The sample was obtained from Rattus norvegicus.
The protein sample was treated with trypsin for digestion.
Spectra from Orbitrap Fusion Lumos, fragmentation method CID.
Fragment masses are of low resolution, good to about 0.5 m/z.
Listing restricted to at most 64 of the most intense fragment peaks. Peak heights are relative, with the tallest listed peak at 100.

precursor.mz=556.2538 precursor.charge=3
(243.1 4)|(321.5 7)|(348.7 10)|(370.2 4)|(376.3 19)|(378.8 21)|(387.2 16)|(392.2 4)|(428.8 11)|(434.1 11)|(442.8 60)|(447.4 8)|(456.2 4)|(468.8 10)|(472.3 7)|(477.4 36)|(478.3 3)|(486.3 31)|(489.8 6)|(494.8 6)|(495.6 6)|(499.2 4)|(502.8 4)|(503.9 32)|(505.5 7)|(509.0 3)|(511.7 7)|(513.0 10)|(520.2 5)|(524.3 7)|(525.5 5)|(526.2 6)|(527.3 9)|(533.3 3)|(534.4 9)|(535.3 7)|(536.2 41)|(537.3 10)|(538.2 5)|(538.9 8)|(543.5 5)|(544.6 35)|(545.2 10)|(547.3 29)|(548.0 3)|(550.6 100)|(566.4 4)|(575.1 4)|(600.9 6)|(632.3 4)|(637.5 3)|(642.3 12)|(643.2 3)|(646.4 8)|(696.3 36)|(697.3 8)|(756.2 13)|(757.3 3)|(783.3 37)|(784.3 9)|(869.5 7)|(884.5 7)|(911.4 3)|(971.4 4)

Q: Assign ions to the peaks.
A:
376.3: y1
536.2: y2
696.3: y3
348.7: y3++
783.3: y4
392.2: y4++
911.4: y5
456.2: y5++
513.0: y6++
527.3: b2
642.3: b3
756.2: b4
378.8: b4++
884.5: b5
442.8: b5++
971.4: b6
486.3: b6++
566.4: b7++
447.4: y5-H2O++
477.4: b6-H2O++
499.2: a2
550.6: precursor-H2O+++
537.3: y2 M+1
643.2: b3 M+1
697.3: y3 M+1
757.3: b4 M+1
784.3: y4 M+1

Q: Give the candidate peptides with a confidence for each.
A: [+229.1629]-C[+57.0215]HDNQSC[+57.0215]C[+57.0215]K[+229.1629] - 99%